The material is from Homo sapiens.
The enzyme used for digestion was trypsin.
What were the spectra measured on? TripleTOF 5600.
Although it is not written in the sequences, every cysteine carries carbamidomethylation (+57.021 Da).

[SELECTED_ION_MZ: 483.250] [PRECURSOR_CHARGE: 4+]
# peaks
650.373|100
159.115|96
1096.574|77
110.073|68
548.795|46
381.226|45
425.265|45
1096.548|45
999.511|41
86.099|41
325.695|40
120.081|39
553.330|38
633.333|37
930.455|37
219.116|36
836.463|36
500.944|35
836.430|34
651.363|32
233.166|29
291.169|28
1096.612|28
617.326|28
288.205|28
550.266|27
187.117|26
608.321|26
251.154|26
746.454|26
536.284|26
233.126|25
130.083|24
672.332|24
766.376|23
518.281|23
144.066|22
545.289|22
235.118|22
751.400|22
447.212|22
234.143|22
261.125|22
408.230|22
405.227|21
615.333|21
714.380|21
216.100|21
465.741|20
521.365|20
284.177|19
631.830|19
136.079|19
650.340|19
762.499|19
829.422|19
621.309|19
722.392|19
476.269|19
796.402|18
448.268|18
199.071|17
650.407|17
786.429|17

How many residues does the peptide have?
The peptide has 16 residues.

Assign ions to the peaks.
{"288.205": "y2 +LR", "425.265": "y3 +H", "553.330": "y4 +Q", "650.373": "y5 +P", "325.695": "y5^2", "836.463": "y6 +W", "999.511": "y7 +Y", "1096.574": "y8 +P", "548.795": "y8^2", "617.326": "y9^2 +H", "722.392": "y11^2 +PL", "500.944": "y12^3 +G", "786.429": "y13^2 +A", "144.066": "b1 +[Acetyl]-T", "408.230": "y3-NH3", "536.284": "y4-NH3", "405.227": "int. GPLH", "476.269": "int. PQHL", "608.321": "int. PLHPY", "86.099": "imm(L/I)", "110.073": "imm(H)", "136.079": "imm(Y)"}

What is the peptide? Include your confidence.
{"[Acetyl]-TTNAGPLHPYWPQHLR": "99%"}